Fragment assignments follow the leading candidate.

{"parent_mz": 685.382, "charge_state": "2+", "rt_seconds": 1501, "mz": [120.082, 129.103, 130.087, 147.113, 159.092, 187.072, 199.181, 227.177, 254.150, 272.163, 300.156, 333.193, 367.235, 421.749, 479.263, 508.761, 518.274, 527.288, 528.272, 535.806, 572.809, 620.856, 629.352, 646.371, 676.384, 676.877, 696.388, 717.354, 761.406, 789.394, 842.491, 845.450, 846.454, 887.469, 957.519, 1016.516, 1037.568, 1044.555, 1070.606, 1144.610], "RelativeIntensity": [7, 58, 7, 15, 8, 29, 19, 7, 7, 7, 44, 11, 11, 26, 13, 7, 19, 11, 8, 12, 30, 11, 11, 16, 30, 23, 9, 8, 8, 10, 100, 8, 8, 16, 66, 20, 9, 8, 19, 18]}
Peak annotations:
ion	m/z
y7	842.491
y8	957.519
y1-H2O	129.103
b3	300.156
b2	187.072
y7++	421.749
y9	1070.606
y4	518.274
int(LI-CO)	199.181
y5	646.371
y1	147.113
y8++	479.263
y9++	535.806
y9-NH3++	527.288
y11++	620.856
y2	333.193
int(PVKGQW)	696.388
b10	1037.568
b5	528.272
imm(W)	159.092
a3	272.163
y1-NH3	130.087
int(LI)	227.177
Proposed sequence: EGLIDPVKGQWK (confidence 0.99)
Mods: none | Molecular formula: C63H100N16O18 | Calculated monoisotopic mass: 1368.7402 Da | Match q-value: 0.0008

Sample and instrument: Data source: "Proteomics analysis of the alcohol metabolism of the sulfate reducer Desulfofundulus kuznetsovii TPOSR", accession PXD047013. The sample originates from Desulfofundulus sp. TPOSR. Conditions of this sample: strain: TPOSR (DSM 110707); genome: GCF_011393055.1; material: cells; treatment: lactate (20 mM) as electron donor; time: mid-exponential phase. Proteolysis: trypsin. The measurements used Orbitrap Exploris 480 as the mass spectrometer and HCD for fragmentation.